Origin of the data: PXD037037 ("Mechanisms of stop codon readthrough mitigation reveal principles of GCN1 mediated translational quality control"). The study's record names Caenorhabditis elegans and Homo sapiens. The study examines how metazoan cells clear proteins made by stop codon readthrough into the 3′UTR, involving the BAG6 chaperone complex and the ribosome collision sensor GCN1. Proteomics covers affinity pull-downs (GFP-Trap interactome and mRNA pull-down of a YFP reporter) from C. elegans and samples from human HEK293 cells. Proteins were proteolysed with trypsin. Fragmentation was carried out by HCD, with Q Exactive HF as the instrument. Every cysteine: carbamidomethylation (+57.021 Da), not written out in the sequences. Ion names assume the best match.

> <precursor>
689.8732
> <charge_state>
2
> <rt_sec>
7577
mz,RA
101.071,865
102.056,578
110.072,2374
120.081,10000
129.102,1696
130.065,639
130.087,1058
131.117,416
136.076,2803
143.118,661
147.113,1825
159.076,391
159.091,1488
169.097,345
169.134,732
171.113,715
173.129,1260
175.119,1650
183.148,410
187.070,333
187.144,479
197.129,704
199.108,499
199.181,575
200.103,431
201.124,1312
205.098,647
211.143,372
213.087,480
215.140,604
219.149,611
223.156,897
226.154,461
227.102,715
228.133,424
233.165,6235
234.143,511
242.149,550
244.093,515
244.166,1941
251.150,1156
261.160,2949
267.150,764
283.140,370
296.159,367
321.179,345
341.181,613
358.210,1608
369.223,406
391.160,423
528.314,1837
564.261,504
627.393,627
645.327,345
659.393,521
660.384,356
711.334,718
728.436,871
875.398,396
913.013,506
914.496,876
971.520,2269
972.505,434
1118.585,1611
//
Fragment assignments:
m/z 102.056: imm. E
m/z 120.081: imm. F
m/z 129.102: y1-H2O
m/z 130.087: y1-NH3
m/z 143.118: internal-GL-CO
m/z 147.113: y1
m/z 159.076: internal-GE-CO
m/z 171.113: internal-GL
m/z 173.129: internal-TV-CO
m/z 187.070: internal-GE
m/z 201.124: internal-TV
m/z 205.098: internal-FG
m/z 226.154: y2-H2O
m/z 228.133: internal-LN
m/z 233.165: a2
m/z 244.093: internal-GGE
m/z 244.166: y2
m/z 261.160: b2
m/z 341.181: y3-NH3
m/z 358.210: y3
m/z 391.160: internal-FGGE
m/z 528.314: y5
m/z 728.436: y7
m/z 914.496: y9
m/z 971.520: y10
m/z 1118.585: y11
Call: LFFGGETVGLNPK
Chance of being right: 99%
Other contenders: none in contention
Mods: none | Formula: C65H99N15O18 | Precursor error: +1.9 ppm | Share of listed intensity explained: 62%